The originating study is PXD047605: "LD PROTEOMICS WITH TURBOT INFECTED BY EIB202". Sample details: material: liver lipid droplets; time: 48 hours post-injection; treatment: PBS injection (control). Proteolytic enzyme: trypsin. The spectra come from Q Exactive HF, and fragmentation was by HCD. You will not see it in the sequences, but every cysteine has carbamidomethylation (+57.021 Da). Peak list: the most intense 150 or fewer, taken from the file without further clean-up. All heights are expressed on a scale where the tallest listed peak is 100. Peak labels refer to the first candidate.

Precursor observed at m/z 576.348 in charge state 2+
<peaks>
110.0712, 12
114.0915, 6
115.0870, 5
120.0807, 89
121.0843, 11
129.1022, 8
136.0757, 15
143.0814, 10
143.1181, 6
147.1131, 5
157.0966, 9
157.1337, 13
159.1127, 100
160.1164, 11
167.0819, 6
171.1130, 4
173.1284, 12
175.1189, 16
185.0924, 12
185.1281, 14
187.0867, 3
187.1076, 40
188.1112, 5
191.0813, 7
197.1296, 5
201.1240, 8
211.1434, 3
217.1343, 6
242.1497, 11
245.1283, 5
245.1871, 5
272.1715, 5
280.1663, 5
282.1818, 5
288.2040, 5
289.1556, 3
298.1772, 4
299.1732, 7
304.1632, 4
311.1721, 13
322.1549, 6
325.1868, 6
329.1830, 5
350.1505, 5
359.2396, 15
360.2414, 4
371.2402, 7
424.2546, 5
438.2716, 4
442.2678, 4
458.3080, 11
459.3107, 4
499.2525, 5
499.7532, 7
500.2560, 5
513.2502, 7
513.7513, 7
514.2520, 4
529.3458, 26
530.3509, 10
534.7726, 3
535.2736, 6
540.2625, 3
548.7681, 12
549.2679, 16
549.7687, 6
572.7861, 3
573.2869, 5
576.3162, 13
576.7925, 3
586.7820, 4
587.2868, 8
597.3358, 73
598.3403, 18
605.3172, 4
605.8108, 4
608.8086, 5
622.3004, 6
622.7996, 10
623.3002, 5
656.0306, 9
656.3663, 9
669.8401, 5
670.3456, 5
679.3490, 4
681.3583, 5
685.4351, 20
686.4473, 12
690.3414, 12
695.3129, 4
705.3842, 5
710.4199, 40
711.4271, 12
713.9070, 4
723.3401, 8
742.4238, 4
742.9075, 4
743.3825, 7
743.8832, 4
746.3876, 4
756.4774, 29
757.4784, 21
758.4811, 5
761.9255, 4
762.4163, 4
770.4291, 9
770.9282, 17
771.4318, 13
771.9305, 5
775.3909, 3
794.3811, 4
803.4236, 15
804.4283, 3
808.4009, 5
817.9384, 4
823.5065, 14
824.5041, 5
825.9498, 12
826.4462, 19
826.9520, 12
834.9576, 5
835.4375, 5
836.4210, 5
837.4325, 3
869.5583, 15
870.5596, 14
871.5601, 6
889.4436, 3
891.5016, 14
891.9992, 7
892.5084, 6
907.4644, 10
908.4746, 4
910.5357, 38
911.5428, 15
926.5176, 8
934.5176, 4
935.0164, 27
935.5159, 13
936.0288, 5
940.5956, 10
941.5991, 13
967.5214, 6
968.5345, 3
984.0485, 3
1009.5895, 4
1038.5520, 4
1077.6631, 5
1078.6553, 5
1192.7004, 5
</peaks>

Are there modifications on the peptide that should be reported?
No, none to report.

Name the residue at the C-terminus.
Arginine, written R.

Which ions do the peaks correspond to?
175.1189: y1 | 272.1715: y2 | 371.2402: y3 | 597.3358: y5 | 299.1732: y5++ | 710.4199: y6 | 823.5065: y7 | 910.5357: y8 | 143.0814: b2 | 242.1497: b3 | 329.1830: b4 | 442.2678: b5 | 311.1721: b4-H2O | 424.2546: b5-H2O | 115.0870: a2 | 598.3403: y5 13C | 711.4271: y6 13C | 824.5041: y7 13C | 911.5428: y8 13C

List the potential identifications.
- AAVSILPEVPR | 90%

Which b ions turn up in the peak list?
b2, b3, b4 and b5.

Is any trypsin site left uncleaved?
It has none.